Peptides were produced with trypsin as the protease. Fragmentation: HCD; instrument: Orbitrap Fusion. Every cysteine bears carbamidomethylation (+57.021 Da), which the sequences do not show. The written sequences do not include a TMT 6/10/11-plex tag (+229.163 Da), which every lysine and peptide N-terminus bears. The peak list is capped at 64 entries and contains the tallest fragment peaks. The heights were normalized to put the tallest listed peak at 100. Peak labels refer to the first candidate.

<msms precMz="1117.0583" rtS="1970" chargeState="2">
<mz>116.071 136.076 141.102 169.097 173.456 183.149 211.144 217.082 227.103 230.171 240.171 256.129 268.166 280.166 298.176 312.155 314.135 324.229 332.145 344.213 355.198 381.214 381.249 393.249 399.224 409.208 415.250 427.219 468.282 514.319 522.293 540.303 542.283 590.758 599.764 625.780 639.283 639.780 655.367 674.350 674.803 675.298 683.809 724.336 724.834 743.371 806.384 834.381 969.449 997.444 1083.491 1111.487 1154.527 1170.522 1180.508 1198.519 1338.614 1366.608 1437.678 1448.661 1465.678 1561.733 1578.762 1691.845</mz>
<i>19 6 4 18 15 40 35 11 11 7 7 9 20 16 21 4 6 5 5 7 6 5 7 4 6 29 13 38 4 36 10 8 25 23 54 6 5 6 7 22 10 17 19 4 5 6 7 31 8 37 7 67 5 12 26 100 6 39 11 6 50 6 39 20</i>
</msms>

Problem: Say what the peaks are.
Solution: [(116.07, "y1+"), (332.15, "y3+"), (542.28, "y5+"), (655.37, "y6+"), (344.21, "b1+"), (415.25, "b2+"), (514.32, "b3+"), (674.35, "b4+"), (834.38, "b5+"), (997.44, "b6+"), (1111.49, "b7+"), (1198.52, "b8+"), (1366.61, "b10+"), (1465.68, "b11+"), (1578.76, "b12+"), (1691.85, "b13+"), (227.10, "y2-H2O+"), (314.14, "y3-H2O+"), (427.22, "y4-H2O+"), (1180.51, "b8-H2O+"), (1448.66, "b11-NH3+"), (1561.73, "b12-NH3+"), (806.38, "a5+"), (969.45, "a6+"), (1083.49, "a7+"), (1170.52, "a8+"), (1338.61, "a10+"), (1437.68, "a11+"), (141.10, "internal-PA-CO"), (169.10, "internal-PA"), (183.15, "internal-LP-CO"), (211.14, "internal-LP"), (217.08, "internal-SE"), (256.13, "internal-SPA"), (268.17, "internal-PAV"), (280.17, "internal-PIS-H2O"), (298.18, "internal-PIS"), (324.23, "internal-ILP"), (355.20, "internal-SPAV"), (381.25, "internal-PAVI"), (136.08, "Y immonium"), (230.17, "whole tag")]

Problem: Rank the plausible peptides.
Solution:
* NAVCCYNSPAVILPISEP - high

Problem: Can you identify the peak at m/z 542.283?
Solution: Peak at m/z 542.283, assigned y5+: the last 5 residues (PISEP), charge 1+.

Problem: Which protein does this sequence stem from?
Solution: Sperm microtubule inner protein 6 (SPMIP6, Q8NCR6), residues 245 to 262.

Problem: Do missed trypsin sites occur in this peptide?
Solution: No, none.